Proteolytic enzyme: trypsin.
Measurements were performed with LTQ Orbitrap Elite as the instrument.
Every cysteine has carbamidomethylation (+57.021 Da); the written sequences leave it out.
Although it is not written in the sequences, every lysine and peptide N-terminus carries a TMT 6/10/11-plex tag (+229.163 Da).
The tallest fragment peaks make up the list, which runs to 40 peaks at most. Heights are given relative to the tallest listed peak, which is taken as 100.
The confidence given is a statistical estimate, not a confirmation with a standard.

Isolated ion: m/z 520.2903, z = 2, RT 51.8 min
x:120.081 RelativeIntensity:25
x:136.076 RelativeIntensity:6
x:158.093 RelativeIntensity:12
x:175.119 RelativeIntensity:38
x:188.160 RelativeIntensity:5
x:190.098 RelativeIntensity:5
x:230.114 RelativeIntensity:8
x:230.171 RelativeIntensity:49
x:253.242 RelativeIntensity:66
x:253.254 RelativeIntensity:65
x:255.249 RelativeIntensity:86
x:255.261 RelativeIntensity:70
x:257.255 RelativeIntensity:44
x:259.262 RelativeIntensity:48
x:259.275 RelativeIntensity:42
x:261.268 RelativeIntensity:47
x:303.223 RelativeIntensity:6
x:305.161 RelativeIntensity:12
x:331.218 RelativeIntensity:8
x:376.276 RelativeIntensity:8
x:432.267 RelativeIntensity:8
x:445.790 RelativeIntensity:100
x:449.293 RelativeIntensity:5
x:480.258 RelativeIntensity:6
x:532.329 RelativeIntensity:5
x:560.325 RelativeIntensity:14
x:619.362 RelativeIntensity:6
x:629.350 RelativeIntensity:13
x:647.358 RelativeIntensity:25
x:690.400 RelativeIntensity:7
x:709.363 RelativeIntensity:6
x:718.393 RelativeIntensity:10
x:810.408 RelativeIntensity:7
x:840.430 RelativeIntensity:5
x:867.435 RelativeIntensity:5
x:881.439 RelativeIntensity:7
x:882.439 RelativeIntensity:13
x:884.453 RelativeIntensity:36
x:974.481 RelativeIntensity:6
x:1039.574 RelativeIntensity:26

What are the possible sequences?
TTQSAFR (0.99)

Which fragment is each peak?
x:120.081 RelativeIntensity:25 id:imm(F)
x:136.076 RelativeIntensity:6 id:none
x:158.093 RelativeIntensity:12 id:y1-NH3
x:175.119 RelativeIntensity:38 id:y1
x:188.160 RelativeIntensity:5 id:none
x:190.098 RelativeIntensity:5 id:none
x:230.114 RelativeIntensity:8 id:none
x:230.171 RelativeIntensity:49 id:intact tag
x:253.242 RelativeIntensity:66 id:none
x:253.254 RelativeIntensity:65 id:none
x:255.249 RelativeIntensity:86 id:none
x:255.261 RelativeIntensity:70 id:none
x:257.255 RelativeIntensity:44 id:none
x:259.262 RelativeIntensity:48 id:none
x:259.275 RelativeIntensity:42 id:none
x:261.268 RelativeIntensity:47 id:none
x:303.223 RelativeIntensity:6 id:a1
x:305.161 RelativeIntensity:12 id:y2-NH3
x:331.218 RelativeIntensity:8 id:b1
x:376.276 RelativeIntensity:8 id:none
x:432.267 RelativeIntensity:8 id:b2
x:445.790 RelativeIntensity:100 id:none
x:449.293 RelativeIntensity:5 id:none
x:480.258 RelativeIntensity:6 id:y4
x:532.329 RelativeIntensity:5 id:a3
x:560.325 RelativeIntensity:14 id:b3
x:619.362 RelativeIntensity:6 id:a4
x:629.350 RelativeIntensity:13 id:b4-H2O
x:647.358 RelativeIntensity:25 id:b4
x:690.400 RelativeIntensity:7 id:a5
x:709.363 RelativeIntensity:6 id:y6
x:718.393 RelativeIntensity:10 id:b5
x:810.408 RelativeIntensity:7 id:none
x:840.430 RelativeIntensity:5 id:none
x:867.435 RelativeIntensity:5 id:none
x:881.439 RelativeIntensity:7 id:none
x:882.439 RelativeIntensity:13 id:none
x:884.453 RelativeIntensity:36 id:none
x:974.481 RelativeIntensity:6 id:none
x:1039.574 RelativeIntensity:26 id:parent